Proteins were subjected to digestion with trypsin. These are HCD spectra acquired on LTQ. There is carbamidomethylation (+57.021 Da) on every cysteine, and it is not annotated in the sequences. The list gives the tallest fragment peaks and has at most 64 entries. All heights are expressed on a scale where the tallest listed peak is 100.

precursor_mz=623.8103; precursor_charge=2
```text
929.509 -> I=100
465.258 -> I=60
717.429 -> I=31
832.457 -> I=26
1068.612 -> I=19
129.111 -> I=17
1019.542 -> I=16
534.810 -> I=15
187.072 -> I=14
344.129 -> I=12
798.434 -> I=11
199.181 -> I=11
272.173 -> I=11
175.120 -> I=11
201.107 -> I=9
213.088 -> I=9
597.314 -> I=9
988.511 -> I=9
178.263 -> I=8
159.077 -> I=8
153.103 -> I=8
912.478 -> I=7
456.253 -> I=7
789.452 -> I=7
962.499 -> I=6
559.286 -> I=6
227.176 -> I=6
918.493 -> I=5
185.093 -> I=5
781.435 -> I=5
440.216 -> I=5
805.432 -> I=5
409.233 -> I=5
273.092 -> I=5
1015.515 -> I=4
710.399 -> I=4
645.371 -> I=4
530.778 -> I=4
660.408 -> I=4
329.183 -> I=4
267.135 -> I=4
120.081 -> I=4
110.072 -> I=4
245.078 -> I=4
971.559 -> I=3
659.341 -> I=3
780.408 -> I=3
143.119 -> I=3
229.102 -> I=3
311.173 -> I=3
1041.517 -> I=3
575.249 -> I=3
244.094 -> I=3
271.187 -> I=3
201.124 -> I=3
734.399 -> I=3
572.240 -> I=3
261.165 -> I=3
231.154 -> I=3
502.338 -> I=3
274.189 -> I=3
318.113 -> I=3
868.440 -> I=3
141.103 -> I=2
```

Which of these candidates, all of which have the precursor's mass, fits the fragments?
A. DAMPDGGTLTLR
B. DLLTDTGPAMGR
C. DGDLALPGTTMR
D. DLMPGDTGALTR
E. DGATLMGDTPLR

A, which is DAMPDGGTLTLR. b and y ions matched to peaks: 10 for A, 1 for B, 1 for C, 1 for D and 2 for E.

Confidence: very high, 99%
Fragment annotation:
- y9, 929.509
- y9(2+), 465.258
- y7, 717.429
- y8, 832.457
- b2, 187.072
- int(MPD), 344.129
- y1, 175.120
- int(MP-28), 201.107
- int(PD), 213.088
- a2, 159.077
- y9-17, 912.478
- y9-18(2+), 456.253
- int(PD-28), 185.093
- y10(2+), 530.778
- y6, 660.408
- int(GGTL), 329.183
- int(MP), 229.102
- y4, 502.338
- b3, 318.113